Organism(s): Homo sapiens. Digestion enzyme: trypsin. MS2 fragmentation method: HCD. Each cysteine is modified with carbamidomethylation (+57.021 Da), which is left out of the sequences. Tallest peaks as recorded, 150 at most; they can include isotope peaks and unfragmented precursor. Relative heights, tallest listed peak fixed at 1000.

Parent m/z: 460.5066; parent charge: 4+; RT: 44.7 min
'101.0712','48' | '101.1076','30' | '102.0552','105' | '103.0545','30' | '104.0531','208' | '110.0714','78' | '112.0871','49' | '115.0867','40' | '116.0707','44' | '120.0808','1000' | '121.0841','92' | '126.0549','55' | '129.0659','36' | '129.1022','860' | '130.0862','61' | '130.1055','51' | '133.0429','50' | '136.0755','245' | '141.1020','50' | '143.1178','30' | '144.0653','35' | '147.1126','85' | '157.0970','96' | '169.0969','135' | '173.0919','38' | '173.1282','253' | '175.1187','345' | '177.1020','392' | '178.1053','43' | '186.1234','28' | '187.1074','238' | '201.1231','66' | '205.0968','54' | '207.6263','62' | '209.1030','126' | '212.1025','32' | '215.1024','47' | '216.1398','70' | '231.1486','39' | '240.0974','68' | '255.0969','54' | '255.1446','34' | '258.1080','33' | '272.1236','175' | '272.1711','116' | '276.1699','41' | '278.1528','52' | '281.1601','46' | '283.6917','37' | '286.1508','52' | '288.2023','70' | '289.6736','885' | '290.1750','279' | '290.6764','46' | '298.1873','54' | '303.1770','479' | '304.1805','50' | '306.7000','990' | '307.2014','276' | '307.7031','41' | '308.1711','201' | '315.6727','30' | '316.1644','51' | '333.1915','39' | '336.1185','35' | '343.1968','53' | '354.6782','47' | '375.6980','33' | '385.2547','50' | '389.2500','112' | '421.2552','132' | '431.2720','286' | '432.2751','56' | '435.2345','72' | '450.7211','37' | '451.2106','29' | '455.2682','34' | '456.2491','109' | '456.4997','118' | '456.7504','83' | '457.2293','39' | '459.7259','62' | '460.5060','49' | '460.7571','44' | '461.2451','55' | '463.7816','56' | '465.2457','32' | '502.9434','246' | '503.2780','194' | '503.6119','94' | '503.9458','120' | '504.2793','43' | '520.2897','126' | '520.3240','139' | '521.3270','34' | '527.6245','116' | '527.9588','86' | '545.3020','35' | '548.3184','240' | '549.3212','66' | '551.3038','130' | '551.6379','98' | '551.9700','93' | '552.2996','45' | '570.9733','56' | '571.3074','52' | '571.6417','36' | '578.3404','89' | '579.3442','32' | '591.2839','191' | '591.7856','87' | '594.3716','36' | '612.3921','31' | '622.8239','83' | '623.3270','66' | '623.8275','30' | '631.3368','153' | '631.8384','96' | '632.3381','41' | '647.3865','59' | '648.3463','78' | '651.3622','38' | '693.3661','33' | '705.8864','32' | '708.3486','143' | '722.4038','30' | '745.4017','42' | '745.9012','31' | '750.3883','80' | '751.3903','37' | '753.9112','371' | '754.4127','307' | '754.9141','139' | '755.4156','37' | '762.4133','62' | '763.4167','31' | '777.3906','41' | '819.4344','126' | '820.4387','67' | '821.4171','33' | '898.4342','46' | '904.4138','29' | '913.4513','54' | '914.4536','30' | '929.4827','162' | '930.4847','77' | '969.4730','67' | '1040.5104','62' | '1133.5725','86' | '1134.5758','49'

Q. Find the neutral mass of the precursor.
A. In daltons, 1837.997, from (m/z − 1.00728) × 4.

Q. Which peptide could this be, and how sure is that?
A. KGFPNRILYGDFKQR, 0.99

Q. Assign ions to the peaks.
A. imm(Q) at 101.0712 | a1 at 101.1076 | imm(R-NH3) at 112.0871 | imm(F) at 120.0808 | imm(F) isotope at 121.0841 | imm(Y) at 136.0755 | b2-NH3 at 169.0969 | y1 at 175.1187 | b2 at 186.1234 | y3-NH3++ at 207.6263 | y3++ at 216.1398 | y4-NH3++ at 281.1601 | y2-NH3 at 286.1508 | y4++ at 289.6736 | y4++ isotope at 290.1750 | y4++ 2nd isotope at 290.6764 | y2 at 303.1770 | y2 isotope at 304.1805 | b3-NH3 at 316.1644 | b3 at 333.1915 | internal-YGD at 336.1185 | y6++ at 375.6980 | y3 at 431.2720 | y3 isotope at 432.2751 | b8-NH3++ at 455.2682 | p-NH3++++ at 456.2491 | p-NH3++++ isotope at 456.4997 | p-NH3++++ 2nd isotope at 456.7504 | y7++ at 457.2293 | p++++ at 460.5060 | p++++ isotope at 460.7571 | b8++ at 463.7816 | y12+++ at 502.9434 | y12+++ isotope at 503.2780 | y12+++ 2nd isotope at 503.6119 | y12+++ 3rd isotope at 503.9458 | y14+++ at 570.9733 | y14+++ isotope at 571.3074 | y14+++ 2nd isotope at 571.6417 | y4 at 578.3404 | y4 isotope at 579.3442 | internal-PNRIL at 594.3716 | b11-NH3++ at 622.8239 | b11-NH3++ isotope at 623.3270 | b11-NH3++ 2nd isotope at 623.8275 | b11++ at 631.3368 | b11++ isotope at 631.8384 | b11++ 2nd isotope at 632.3381 | y5 at 693.3661 | y12-NH3++ at 745.4017 | y12-NH3++ isotope at 745.9012 | y6 at 750.3883 | y6 isotope at 751.3903 | y12++ at 753.9112 | y12++ isotope at 754.4127 | y12++ 2nd isotope at 754.9141 | y12++ 3rd isotope at 755.4156 | y7 at 913.4513 | y7 isotope at 914.4536

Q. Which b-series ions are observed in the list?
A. b2, b3, b8 and b11.

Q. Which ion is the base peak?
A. m/z 120.0808 is imm(F): the immonium ion of phenylalanine.

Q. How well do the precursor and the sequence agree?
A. The computed m/z is 460.5061; the error is therefore +1.2 ppm.

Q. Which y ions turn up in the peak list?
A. y1, y2, y3, y4, y5, y6, y7, y12 and y14.